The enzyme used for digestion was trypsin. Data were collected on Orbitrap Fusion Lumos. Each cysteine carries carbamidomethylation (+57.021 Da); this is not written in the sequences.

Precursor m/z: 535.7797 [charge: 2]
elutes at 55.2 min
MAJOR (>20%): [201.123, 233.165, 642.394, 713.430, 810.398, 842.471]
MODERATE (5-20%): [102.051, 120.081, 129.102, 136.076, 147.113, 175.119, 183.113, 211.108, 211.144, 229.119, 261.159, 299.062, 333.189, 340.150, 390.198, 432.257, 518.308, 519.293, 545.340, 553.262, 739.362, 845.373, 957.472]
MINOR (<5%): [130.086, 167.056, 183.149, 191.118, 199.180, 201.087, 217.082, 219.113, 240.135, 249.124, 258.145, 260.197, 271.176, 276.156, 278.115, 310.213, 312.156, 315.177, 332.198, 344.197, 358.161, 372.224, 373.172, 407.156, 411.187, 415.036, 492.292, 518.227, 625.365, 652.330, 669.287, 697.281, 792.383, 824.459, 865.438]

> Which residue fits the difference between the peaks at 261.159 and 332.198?
Observed 71.039, residue mass 71.037, matched to alanine (A).

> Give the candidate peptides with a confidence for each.
IFASVYNEK 0.99

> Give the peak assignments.
120.081 is Imm-F, 129.102 is y1-H2O, 130.086 is y1-NH3, 136.076 is Imm-Y, 147.113 is y1, 233.165 is a2, 258.145 is y2-H2O, 261.159 is b2, 276.156 is y2, 332.198 is b3, 373.172 is y3-NH3, 390.198 is y3, 407.156 is internal YNE, 553.262 is y4, 652.330 is y5, 739.362 is y6, 792.383 is y7-H2O, 810.398 is y7, 957.472 is y8
Another precursor seems to contribute: EVEAPLVSAR, charge 2, m/z 535.80; its peaks: 175.119 is y1, 229.119 is b2, 333.189 is y3, 358.161 is b3, 432.257 is y4, 545.340 is y5, 642.394 is y6, 713.430 is y7, 842.471 is y8